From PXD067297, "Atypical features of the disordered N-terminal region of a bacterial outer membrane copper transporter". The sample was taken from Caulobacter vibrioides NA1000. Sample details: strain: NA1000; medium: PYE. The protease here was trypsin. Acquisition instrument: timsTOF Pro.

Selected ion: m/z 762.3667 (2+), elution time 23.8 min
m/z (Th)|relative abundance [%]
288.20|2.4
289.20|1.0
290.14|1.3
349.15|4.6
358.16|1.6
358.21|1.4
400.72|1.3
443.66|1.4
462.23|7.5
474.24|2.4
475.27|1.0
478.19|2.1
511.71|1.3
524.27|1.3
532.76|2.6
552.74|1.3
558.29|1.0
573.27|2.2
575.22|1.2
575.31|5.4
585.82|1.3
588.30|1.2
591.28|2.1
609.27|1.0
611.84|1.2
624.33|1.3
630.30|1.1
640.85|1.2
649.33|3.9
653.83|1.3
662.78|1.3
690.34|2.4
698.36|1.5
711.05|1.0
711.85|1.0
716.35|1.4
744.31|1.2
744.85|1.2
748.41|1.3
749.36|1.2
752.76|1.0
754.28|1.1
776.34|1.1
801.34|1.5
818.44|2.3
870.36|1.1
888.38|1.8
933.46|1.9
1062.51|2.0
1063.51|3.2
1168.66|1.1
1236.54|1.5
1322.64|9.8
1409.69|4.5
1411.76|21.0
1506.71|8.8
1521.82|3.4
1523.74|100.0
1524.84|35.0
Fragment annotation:
288.20: y(2) +LR
575.31: y(5) +TGE
690.34: y(6) +D
818.44: y(7) +K
933.46: y(8) +D
1062.51: y(9) +E
588.30: y(10)++ +I
1322.64: y(11) +F
1409.69: y(12) +S
349.15: b(3) +NSF
462.23: b(4) +I
591.28: b(5) +E
1236.54: b(11)
558.29: y(5)-NH3
400.72: y(7)-H2O++
573.27: b(5)-H2O
1523.74: precursor
Candidate: NSFIEDKDTGELR
Match confidence: 99%
Modifications: none | Molecular formula: C64H102N18O25 | Theoretical neutral mass: 1522.7264 Da | Share of listed intensity explained: 55% | Cleavages seen: 9 of 12 | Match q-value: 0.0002 | Protein's organism: Caulobacter vibrioides | Peptide ends: one end was not made by the enzyme | Residues the ladder does not order: T9-E11, L12-R13